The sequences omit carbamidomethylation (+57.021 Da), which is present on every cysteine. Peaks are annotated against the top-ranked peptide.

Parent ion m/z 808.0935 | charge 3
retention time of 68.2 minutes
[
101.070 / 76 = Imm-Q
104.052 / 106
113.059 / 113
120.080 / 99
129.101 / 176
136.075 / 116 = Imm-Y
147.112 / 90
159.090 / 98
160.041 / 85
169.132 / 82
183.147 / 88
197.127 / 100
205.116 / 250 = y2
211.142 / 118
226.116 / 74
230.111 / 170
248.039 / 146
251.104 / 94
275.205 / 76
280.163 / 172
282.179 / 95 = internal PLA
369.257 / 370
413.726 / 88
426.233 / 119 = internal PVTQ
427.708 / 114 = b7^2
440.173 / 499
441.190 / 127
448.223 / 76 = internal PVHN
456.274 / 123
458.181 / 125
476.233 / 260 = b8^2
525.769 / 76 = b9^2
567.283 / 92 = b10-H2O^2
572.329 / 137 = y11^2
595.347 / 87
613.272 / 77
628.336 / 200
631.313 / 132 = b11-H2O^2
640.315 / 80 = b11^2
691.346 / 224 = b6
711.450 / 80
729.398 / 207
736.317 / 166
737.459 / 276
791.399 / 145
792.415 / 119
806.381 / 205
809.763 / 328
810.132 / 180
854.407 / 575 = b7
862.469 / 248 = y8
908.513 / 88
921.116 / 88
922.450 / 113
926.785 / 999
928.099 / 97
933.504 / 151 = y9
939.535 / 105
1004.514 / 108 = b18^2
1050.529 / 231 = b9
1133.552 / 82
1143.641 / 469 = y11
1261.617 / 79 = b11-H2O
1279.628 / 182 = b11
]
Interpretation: NPTHQIYPVTQPLAPVHNPISV
How sure: highly likely, 90%
Mods: none
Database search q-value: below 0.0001
Species: Homo sapiens
Neutral mass: 2421.259 Da
Specificity: one end was not made by the enzyme

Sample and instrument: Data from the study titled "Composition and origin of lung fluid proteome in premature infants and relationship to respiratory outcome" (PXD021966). The sample is from Homo sapiens. Sample details: material: tracheal aspirate; clinical group: intubated premature infant with lung injury. Protease for the digest: trypsin. Which instrument and fragmentation? Q Exactive and HCD.